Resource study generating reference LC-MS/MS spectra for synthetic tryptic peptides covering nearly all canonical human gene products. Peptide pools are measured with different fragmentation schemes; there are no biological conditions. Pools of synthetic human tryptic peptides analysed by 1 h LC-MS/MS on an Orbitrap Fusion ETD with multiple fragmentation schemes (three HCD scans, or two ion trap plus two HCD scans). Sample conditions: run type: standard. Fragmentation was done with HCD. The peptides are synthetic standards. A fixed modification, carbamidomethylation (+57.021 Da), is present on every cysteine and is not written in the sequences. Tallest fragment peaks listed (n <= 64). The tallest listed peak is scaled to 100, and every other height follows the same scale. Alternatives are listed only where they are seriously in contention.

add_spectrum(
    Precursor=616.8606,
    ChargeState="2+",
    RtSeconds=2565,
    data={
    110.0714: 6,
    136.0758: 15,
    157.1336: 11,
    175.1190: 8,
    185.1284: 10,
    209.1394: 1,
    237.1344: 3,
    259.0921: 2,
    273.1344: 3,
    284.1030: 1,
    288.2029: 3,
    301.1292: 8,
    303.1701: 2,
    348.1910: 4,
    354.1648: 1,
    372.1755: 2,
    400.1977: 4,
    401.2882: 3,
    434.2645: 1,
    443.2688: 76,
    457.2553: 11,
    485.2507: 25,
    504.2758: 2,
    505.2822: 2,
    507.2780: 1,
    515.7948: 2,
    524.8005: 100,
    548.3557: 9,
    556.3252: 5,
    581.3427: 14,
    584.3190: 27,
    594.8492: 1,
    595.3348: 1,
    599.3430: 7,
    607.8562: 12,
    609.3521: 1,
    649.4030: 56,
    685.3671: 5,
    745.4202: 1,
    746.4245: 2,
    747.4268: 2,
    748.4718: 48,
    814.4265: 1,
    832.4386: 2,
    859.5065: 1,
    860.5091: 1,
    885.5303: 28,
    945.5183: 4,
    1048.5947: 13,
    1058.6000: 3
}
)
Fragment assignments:
524.8005 → y_8^2
443.2688 → y_7^2
649.4030 → y_5
748.4718 → y_6
885.5303 → y_7
584.3190 → b_5
485.2507 → b_4
136.0758 → imm(Y)
581.3427 → y_9^2
1048.5947 → y_8
607.8562 → precursor-H2O^2
157.1336 → a_2
457.2553 → a_4
185.1284 → b_2
548.3557 → y_4
175.1190 → y_1
301.1292 → int YH
110.0714 → imm(H)
556.3252 → a_5
685.3671 → b_6
945.5183 → b_8
400.1977 → int YHV
348.1910 → b_3
1058.6000 → b_9
401.2882 → y_3
288.2029 → y_2
273.1344 → int YH-CO
237.1344 → int HV
832.4386 → b_7
515.7948 → y_8-H2O^2
434.2645 → y_7-H2O^2
209.1394 → int HV-CO
814.4265 → b_7-H2O
Likeliest peptide: ALYHVTFLLR
Estimated confidence: 99%
Monoisotopic mass: 1231.7077 Da
Error: -0.9 ppm
Backbone bonds with an ion: 9 of 9
Neutral mass: 1231.707 Da